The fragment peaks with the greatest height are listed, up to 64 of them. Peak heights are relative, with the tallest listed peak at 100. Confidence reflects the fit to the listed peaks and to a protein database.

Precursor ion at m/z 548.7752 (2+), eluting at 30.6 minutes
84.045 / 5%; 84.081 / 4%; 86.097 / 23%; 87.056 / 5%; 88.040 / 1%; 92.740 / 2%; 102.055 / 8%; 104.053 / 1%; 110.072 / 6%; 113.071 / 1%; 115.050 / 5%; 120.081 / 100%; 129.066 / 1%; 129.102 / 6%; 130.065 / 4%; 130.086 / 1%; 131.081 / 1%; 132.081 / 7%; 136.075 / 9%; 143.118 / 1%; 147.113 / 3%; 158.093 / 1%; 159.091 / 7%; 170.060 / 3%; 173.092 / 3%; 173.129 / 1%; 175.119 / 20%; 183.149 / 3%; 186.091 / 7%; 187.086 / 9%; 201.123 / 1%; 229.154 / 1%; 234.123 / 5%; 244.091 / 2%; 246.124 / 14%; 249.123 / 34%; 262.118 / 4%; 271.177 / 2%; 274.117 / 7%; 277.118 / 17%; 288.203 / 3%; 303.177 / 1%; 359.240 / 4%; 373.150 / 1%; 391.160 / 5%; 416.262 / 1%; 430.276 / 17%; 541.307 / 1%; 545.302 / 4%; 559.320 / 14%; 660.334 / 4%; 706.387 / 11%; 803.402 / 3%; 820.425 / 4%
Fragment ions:
- imm. E-H2O, 84.045
- imm. L/I, 86.097
- imm. N, 87.056
- imm. E, 102.055
- imm. F, 120.081
- y1-NH3, 158.093
- y1, 175.119
- int. NF-CO, 234.123
- int. EN, 244.091
- a2, 249.123
- int. NF, 262.118
- y2-NH3, 271.177
- b2, 277.118
- y2, 288.203
- y3, 359.240
- b3-H2O, 373.150
- b3, 391.160
- y4, 430.276
- y5-H2O, 541.307
- y5, 559.320
- y6, 706.387
- y7-NH3, 803.402
- y7, 820.425
Possible sequences:
1) FENFEAAIR (prob. 99%)
Mods: none | Theoretical neutral mass: 1095.5349 Da | Mass error: +0.9 ppm | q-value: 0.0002 | Precursor neutral mass: 1095.536 Da

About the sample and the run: The enzyme used for digestion was trypsin. The data come from Q Exactive.